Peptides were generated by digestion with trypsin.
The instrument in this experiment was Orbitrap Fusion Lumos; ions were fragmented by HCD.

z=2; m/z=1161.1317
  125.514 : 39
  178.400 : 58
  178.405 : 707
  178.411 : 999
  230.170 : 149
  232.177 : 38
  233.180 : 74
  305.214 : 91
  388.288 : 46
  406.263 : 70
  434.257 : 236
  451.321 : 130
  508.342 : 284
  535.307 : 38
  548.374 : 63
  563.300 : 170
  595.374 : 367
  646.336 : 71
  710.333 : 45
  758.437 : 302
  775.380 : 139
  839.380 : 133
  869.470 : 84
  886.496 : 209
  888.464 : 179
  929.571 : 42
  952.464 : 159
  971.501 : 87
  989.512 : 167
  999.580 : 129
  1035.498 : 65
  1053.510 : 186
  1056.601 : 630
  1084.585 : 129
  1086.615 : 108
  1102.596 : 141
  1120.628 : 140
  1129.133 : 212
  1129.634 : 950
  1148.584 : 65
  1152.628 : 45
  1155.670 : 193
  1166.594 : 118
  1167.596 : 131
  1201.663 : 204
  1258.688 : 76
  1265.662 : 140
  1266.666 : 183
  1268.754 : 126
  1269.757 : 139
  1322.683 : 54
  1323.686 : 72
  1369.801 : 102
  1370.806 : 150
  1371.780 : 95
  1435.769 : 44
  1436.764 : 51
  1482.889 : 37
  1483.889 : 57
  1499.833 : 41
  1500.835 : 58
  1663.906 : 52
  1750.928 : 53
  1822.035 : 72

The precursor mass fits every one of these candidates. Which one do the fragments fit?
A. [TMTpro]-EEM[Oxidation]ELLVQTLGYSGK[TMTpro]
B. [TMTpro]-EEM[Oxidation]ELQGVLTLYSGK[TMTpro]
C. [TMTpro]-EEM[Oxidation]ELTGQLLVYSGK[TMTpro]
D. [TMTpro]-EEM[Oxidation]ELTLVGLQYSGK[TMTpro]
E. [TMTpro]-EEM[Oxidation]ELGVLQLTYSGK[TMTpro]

Candidate D, [TMTpro]-EEM[Oxidation]ELTLVGLQYSGK[TMTpro]. The counts of b and y ions that match are 11 for A, 11 for B, 13 for C, 21 for D and 11 for E.

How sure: 99%
Ion assignments: whole tag 305.21 | a1 406.26 | b1 434.26 | y1 451.32 | y2 508.34 | a2 535.31 | b2 563.30 | y3 595.37 | b3-CH4SO 646.34 | b3 710.33 | y4 758.44 | b4-CH4SO 775.38 | b4 839.38 | y5-NH3 869.47 | y5 886.50 | b5-CH4SO 888.46 | b5 952.46 | b6-CH4SO 989.51 | y6 999.58 | b6-H2O 1035.50 | b6 1053.51 | y7 1056.60 | b7-CH4SO 1102.60 | precursor-CH4SO++ 1129.13 | b7-H2O 1148.58 | precursor-NH3++ 1152.63 | y8 1155.67 | b7 1166.59 | b7 M+1 1167.60 | b8-CH4SO 1201.66 | b9-CH4SO 1258.69 | b8 1265.66 | b8 M+1 1266.67 | y9 1268.75 | y9 M+1 1269.76 | b9 1322.68 | b9 M+1 1323.69 | y10 1369.80 | y10 M+1 1370.81 | b10 1435.77 | b10 M+1 1436.76 | y11 1482.89 | y11 M+1 1483.89 | b11-CH4SO 1499.83 | b11-CH4SO M+1 1500.84